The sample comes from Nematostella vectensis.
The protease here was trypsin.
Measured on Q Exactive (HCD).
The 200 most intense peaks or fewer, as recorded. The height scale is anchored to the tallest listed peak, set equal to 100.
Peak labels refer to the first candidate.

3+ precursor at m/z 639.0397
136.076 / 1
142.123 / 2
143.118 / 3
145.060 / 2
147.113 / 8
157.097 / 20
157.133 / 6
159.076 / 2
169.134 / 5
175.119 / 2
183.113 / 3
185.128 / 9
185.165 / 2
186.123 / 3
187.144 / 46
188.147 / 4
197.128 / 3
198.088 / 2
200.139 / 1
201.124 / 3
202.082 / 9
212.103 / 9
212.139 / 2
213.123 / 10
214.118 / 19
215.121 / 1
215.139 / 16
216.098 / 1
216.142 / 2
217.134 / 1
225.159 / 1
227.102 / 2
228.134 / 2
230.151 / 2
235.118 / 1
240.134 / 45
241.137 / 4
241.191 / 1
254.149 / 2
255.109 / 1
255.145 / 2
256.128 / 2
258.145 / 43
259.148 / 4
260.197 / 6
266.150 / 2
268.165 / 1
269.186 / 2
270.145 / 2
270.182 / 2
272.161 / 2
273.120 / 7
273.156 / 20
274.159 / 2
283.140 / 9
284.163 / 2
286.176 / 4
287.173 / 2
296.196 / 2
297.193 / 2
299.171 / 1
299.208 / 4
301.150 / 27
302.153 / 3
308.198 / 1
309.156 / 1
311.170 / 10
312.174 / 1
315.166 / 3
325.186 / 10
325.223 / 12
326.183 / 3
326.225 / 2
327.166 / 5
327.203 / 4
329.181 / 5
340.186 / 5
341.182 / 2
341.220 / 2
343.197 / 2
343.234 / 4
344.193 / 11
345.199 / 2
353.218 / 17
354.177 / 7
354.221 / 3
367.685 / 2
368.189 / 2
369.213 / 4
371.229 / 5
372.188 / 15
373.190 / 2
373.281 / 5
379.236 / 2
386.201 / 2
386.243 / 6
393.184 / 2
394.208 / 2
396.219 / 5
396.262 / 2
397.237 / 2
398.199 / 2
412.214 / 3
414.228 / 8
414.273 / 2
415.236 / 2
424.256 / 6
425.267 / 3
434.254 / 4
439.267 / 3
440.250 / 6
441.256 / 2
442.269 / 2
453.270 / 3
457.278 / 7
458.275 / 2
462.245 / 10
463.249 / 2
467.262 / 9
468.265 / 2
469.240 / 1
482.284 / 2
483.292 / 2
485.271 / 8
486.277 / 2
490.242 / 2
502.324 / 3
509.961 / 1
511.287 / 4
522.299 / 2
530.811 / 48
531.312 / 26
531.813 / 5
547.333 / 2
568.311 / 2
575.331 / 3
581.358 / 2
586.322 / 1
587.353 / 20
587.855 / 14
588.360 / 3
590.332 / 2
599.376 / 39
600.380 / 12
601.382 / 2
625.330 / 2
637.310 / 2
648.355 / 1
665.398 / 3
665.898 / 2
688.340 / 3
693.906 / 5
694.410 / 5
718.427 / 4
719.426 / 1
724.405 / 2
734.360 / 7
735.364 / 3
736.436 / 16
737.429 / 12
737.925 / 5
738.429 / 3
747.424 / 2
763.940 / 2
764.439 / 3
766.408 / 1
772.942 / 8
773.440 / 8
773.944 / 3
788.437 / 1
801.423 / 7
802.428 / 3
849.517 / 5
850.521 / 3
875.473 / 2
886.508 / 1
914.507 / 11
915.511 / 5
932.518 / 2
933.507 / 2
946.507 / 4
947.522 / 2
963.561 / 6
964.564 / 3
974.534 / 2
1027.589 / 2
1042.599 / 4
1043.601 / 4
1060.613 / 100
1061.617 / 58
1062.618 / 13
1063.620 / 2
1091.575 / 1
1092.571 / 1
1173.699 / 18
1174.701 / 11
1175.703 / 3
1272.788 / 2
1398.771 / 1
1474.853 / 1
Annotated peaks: 147.113 = y1 +K | 260.197 = y2 +L | 373.281 = y3 +L | 187.144 = y3^2+ | 502.324 = y4 +E | 599.376 = y5 +P | 736.436 = y6 +H | 849.517 = y7 +I | 425.267 = y7^2+ | 963.561 = y8 +N | 482.284 = y8^2+ | 1060.613 = y9 +P | 530.811 = y9^2+ | 1173.699 = y10 +L | 587.353 = y10^2+ | 665.398 = y12^2+ +GV | 693.906 = y13^2+ +G | 737.429 = y14^2+ +S | 772.942 = y15^2+ +A | 157.097 = b2 +GV | 258.145 = b3 +T | 371.229 = b4 +I | 442.269 = b5 +A | 586.322 = b7 +SG | 718.427 = y6-H2O | 1042.599 = y9-H2O | 522.299 = y9-NH3^2+ | 763.940 = y15-H2O^2+ | 240.134 = b3-H2O | 353.218 = b4-H2O | 424.256 = b5-H2O | 511.287 = b6-H2O | 568.311 = b7-H2O | 625.330 = b8-H2O | 724.405 = b9-H2O | 230.151 = a3 | 343.234 = a4 | 414.273 = a5 | 145.060 = int SG | 157.133 = int IA-CO | 159.076 = int AS | 183.113 = int VT-H2O | 185.128 = int IA | 197.128 = int TI-H2O | 198.088 = int ASG-H2O | 200.139 = int NI-CO | 201.124 = int VT | 202.082 = int SGG | 212.103 = int PN | 214.118 = int GGV | 215.139 = int TI | 216.098 = int ASG | 227.102 = int PE | 228.134 = int NI | 235.118 = int HP | 254.149 = int IAS-H2O | 268.165 = int TIA-H2O | 270.182 = int GVL | 272.161 = int IAS | 273.120 = int ASGG | 286.176 = int TIA | 301.150 = int SGGV | 325.186 = int LPN | 327.203 = int GGVL | 329.181 = int IASG | 340.186 = int PEL | 453.270 = int PELL | 462.245 = int PNIH | 688.340 = int PNIHPE | 215.121 = int GGV isotope | 216.142 = int TI isotope | 241.137 = b3-H2O isotope | 259.148 = b3 isotope | 302.153 = int SGGV isotope | 354.221 = b4-H2O isotope | 463.249 = int PNIH isotope | 531.312 = y9^2+ isotope | 531.813 = y9^2+ 2nd isotope | 587.855 = y10^2+ isotope | 588.360 = y10^2+ 2nd isotope | 600.380 = y5 isotope | 601.382 = y5 2nd isotope | 665.898 = y12^2+ isotope | 694.410 = y13^2+ isotope | 719.426 = y6-H2O isotope | 737.925 = y14^2+ isotope | 738.429 = y14^2+ 2nd isotope | 764.439 = y15-H2O^2+ isotope | 773.440 = y15^2+ isotope | 773.944 = y15^2+ 2nd isotope | 850.521 = y7 isotope | 964.564 = y8 isotope | 1043.601 = y9-H2O isotope | 1061.617 = y9 isotope | 1062.618 = y9 2nd isotope | 1063.620 = y9 3rd isotope | 1174.701 = y10 isotope | 1175.703 = y10 2nd isotope
Candidate: GVTIASGGVLPNIHPELLK
Estimated confidence: confident
Modifications: none; Calculated monoisotopic mass: 1914.0938 Da; Precursor mass error: +1.8 ppm; Matched intensity: 72%; Cleavages seen: 16 of 18; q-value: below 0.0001; Taxon: Nematostella vectensis; Residues whose order the peaks leave open: G1-V2, G8-V9